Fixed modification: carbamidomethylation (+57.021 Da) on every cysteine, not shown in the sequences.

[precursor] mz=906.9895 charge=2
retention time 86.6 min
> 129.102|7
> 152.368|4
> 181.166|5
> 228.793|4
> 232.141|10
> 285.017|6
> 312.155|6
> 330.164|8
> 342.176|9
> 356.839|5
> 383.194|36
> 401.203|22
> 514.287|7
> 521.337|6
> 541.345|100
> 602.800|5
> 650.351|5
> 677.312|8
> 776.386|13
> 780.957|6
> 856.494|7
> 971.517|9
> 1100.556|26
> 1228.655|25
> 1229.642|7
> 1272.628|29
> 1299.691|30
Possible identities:
#1 DLTAIAKEDSLDPVIGR (prob. 99%)
Precursor error: +0.9 ppm
Bonds covered: 9 of 16
Protein: Negative regulator of genetic competence ClpC/MecB (clpC, P37571)
Species: Bacillus subtilis
Assigned peaks: y2 = 232.141, b3-H2O = 312.155, b3 = 330.164, b4-H2O = 383.194, b4 = 401.203, b5 = 514.287, y5 = 541.345, y12++ = 650.351, y8 = 856.494, y9 = 971.517, y10 = 1100.556, y11 = 1228.655, b12 = 1272.628, y12 = 1299.691

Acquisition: Species listed for the study: Escherichia coli and Bacillus subtilis subsp. subtilis 6051-HGW. Experimental condition: strain: ATCC 6051; material: cells; medium: Bacillus minimal medium with glucose; treatment: glucose-2-13C labeling; dose: 0% 13C2 glucose (natural abundance). Protein cleavage by trypsin. Recorded with HCD fragmentation (instrument: Q Exactive Plus).